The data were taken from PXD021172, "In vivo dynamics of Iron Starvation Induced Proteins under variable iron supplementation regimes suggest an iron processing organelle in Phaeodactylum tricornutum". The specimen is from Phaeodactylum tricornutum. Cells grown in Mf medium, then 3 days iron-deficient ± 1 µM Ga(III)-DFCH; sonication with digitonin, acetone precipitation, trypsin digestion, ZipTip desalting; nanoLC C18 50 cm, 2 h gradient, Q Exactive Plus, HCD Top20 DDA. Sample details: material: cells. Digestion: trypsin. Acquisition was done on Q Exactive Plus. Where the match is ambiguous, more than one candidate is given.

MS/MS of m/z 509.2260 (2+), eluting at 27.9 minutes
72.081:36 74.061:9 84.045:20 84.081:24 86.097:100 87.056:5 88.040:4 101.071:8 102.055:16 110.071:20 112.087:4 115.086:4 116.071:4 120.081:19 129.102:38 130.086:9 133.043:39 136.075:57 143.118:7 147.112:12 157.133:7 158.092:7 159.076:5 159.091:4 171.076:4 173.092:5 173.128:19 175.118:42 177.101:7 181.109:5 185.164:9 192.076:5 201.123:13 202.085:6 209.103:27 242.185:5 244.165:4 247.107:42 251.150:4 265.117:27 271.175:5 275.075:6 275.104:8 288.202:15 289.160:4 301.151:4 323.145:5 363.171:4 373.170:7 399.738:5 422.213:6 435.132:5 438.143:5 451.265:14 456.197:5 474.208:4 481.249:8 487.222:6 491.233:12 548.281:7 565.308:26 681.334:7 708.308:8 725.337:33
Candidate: EYC[Carbamidomethyl]NYLR
Posterior probability: 0.99
Formula: C44H64N12O14S | Theoretical neutral mass: 1016.4386 Da | Mass error: -1.1 ppm | Intensity explained: 50% | Cleavages seen: 5 of 6 | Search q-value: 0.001 | Precursor neutral mass: 1016.437 Da
Fragment assignments: Imm-E-H2O at 84.045; Imm-L/I at 86.097; Imm-N at 87.056; a1 at 102.055; Imm-R-NH3 at 112.087; Imm-C(cam) at 133.043; Imm-Y at 136.075; y1-NH3 at 158.092; y1 at 175.118; a2 at 265.117; y2-NH3 at 271.175; b2-H2O at 275.104; y2 at 288.202; y5^2+ at 363.171; b3-H2O at 435.132; internal YC[Carbamidomethyl]N at 438.143; y3 at 451.265; y4-NH3 at 548.281; y4 at 565.308; y5-NH3 at 708.308; y5 at 725.337